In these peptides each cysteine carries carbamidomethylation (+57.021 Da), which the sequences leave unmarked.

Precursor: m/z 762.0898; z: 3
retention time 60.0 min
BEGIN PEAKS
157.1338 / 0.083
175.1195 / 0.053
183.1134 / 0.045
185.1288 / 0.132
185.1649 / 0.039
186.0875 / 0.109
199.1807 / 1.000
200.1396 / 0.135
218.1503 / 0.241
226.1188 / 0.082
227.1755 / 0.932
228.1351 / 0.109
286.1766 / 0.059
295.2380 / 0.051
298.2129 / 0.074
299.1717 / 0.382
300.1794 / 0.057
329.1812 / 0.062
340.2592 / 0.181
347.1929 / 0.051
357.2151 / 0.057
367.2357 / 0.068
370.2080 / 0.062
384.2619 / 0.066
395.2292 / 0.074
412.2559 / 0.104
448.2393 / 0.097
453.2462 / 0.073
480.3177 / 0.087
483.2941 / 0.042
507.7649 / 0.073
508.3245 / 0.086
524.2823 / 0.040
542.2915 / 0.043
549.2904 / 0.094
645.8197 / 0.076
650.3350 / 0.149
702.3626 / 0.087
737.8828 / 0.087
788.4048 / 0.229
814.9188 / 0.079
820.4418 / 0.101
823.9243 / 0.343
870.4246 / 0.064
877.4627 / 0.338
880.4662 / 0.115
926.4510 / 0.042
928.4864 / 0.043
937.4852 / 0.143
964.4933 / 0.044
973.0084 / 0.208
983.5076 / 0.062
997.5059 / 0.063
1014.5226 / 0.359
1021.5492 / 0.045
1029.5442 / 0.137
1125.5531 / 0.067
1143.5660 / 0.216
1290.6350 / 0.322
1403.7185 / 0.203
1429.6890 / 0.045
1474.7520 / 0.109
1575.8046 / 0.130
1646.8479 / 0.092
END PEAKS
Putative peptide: LLLANLATALFEHGGITTTEAK
Confidence in the match: 0.99
Formula: C103H170N26O32
Calculated mass: 2283.2474 Da
Mass error: +0.1 ppm
Cleavages seen: 18 of 21
From protein: Large ribosomal subunit protein bL17 (rplQ, Q0RRP2)
Residues: 19-40
Organism: Frankia alni
Precursor neutral mass: 2283.248 Da
Peak labels: y2 (218.1503), y3 (347.1929), y4 (448.2393), y5 (549.2904), y6 (650.3350), y8 (820.4418), y9 (877.4627), y10 (1014.5226), y10(2+) (507.7649), y11 (1143.5660), y12 (1290.6350), y12(2+) (645.8197), y13 (1403.7185), y13(2+) (702.3626), y14 (1474.7520), y14(2+) (737.8828), y15 (1575.8046), y15(2+) (788.4048), y16 (1646.8479), y16(2+) (823.9243), y17(2+) (880.4662), y18(2+) (937.4852), y19(2+) (973.0084), y20(2+) (1029.5442), b2 (227.1755), b3 (340.2592), y2-18 (200.1396), y3-18 (329.1812), y11-18 (1125.5531), y16-18(2+) (814.9188), y18-18(2+) (928.4864), y19-17(2+) (964.4933), a2 (199.1807), internal LA-28 (157.1338), internal LA (185.1288), internal AN (186.0875), internal NL (228.1351), internal LAT (286.1766), internal LLA (298.2129), internal LAN (299.1717), internal LATA (357.2151), internal ANLA (370.2080), internal LLAN (412.2559)

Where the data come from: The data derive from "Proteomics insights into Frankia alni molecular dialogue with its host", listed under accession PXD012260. The sample comes from Frankia alni ACN14a. Conditions of this sample: strain: ACN14a. Digestion of the proteins employed trypsin. Instrument = Q Exactive.